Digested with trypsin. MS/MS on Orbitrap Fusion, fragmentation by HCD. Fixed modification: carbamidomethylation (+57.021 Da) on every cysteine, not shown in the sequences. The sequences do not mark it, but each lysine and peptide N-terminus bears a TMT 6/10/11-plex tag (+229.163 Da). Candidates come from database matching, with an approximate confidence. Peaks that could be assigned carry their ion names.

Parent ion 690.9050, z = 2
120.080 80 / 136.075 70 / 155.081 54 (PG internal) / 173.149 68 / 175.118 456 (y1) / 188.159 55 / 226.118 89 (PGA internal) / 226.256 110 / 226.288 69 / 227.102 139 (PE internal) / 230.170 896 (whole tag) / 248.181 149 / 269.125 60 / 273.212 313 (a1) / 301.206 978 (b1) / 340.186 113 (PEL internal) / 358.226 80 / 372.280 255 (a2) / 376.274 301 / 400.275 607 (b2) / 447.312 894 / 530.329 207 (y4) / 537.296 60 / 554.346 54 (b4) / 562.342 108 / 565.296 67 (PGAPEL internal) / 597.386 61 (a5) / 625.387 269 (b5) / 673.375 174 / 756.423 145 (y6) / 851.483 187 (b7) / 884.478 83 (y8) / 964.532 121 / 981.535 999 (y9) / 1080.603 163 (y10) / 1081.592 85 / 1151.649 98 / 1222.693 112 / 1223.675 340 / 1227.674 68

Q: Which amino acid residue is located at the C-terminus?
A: Arginine (R).

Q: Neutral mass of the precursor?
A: 1379.795 Da. Working: subtract the proton mass 1.00728 from the m/z, then multiply by 2.

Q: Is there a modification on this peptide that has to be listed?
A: No.

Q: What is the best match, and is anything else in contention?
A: AVPGAPELLER 0.99

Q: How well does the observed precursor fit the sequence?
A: Calculated m/z: 690.9061; error: -1.5 ppm.

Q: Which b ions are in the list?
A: b1, b2, b4, b5 and b7.